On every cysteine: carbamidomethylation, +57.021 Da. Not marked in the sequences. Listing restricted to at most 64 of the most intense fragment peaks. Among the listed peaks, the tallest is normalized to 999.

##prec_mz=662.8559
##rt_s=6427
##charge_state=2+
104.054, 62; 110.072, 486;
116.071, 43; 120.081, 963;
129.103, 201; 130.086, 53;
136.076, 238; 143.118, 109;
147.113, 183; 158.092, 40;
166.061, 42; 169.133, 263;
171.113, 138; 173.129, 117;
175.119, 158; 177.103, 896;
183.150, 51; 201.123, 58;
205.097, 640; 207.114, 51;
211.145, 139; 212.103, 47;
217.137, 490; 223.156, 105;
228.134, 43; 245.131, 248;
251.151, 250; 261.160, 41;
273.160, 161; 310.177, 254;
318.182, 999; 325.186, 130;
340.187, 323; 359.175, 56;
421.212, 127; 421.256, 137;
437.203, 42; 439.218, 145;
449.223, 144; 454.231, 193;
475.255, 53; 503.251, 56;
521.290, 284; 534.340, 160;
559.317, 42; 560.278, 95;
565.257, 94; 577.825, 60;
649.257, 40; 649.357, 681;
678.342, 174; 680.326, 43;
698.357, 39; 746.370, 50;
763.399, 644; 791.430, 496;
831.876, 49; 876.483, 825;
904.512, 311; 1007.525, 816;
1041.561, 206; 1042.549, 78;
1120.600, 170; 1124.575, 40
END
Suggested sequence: GFIMINPLEYK
P(correct): 99%
Competing matches: none close
Formula: C63H97N13O16S | Calculated monoisotopic mass: 1323.6897 Da | Explained intensity: 69% | Bonds covered: 8 of 10 | Source protein: Endonuclease 8-like 3 (NEIL3, Q8TAT5) | Residues: 100-110 | Organism: Homo sapiens | Measured neutral mass: 1323.697 Da | Order not shown by the fragments: G1-F2, P7-L8
Peaks accounted for: Imm-M at 104.054 | Imm-F at 120.081 | y1-18 at 129.103 | y1-17 at 130.086 | Imm-Y at 136.076 | y1 at 147.113 | a2 at 177.103 | int(PL-28) at 183.150 | b2 at 205.097 | int(PL) at 211.145 | int(NP) at 212.103 | int(IM-28) at 217.137 | int(IN) at 228.134 | int(IM) at 245.131 | int(FI) at 261.160 | y2 at 310.177 | b3 at 318.182 | y5(2+) at 325.186 | int(PLE) at 340.187 | int(MIN) at 359.175 | y3-18 at 421.212 | y3 at 439.218 | b4 at 449.223 | int(NPLE) at 454.231 | int(PLEY) at 503.251 | y5 at 649.357 | y6-17 at 746.370 | y6 at 763.399 | y7 at 876.483 | y8 at 1007.525 | y9 at 1120.600

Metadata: The sample was obtained from Homo sapiens. Recorded for this sample: method: label-free. Digestion of the proteins employed trypsin. Fragmented by HCD.